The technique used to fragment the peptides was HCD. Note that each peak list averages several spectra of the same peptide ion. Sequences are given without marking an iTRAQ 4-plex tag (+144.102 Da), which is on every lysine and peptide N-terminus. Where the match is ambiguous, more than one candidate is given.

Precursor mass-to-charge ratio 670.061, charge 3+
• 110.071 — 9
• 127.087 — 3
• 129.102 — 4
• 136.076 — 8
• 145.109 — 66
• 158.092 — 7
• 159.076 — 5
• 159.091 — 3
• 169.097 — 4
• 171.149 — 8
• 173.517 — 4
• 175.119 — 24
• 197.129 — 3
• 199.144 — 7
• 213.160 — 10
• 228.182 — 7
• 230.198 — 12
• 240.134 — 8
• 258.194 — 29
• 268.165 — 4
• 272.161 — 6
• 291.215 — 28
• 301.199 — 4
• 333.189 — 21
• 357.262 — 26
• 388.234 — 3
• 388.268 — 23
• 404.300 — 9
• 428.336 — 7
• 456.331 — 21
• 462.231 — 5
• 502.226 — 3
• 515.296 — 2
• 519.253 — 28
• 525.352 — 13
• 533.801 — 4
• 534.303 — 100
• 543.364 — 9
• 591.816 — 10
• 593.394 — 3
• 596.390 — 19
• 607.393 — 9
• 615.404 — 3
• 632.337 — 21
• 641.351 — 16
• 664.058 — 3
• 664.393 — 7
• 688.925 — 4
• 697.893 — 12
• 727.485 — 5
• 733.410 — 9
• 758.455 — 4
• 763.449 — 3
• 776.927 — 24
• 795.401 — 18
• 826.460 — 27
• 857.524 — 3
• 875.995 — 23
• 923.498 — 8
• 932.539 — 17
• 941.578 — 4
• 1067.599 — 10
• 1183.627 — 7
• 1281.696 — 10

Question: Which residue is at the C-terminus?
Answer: Arginine, written R.

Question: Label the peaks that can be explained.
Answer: 175.119 [y(1) +R], 333.189 [y(3) +SA], 462.231 [y(4) +E], 519.253 [y(5) +G], 632.337 [y(6) +I], 795.401 [y(7) +Y], 1067.599 [y(8) +K], 534.303 [y(8)²⁺], 591.816 [y(9)²⁺ +D], 1281.696 [y(10) +V], 641.351 [y(10)²⁺], 697.893 [y(11)²⁺ +I], 733.410 [y(12)²⁺ +A], 776.927 [y(13)²⁺ +S], 826.460 [y(14)²⁺ +V], 875.995 [y(15)²⁺ +V], 258.194 [b(1) +I], 357.262 [b(2) +V], 456.331 [b(3) +V], 543.364 [b(4) +S], 727.485 [b(6) +AI], 941.578 [b(8) +VD], 607.393 [b(9)²⁺ +K], 688.925 [b(10)²⁺ +Y], 158.092 [y(1)-NH3], 502.226 [y(5)-NH3], 525.352 [b(4)-H2O], 596.390 [b(5)-H2O], 230.198 [a(1)], 428.336 [a(3)], 664.058 [parent-H2O³⁺], 159.076 [internal SA], 171.149 [internal VV-CO], 199.144 [internal VV], 213.160 [internal IV], 272.161 [internal SAI], 388.234 [internal DK], 136.076 [imm Y], 145.109 [whole tag], 664.393 [parent-H2O³⁺ M+1]

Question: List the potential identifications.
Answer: {"IVVSAIVDKYIGESAR": "99%"}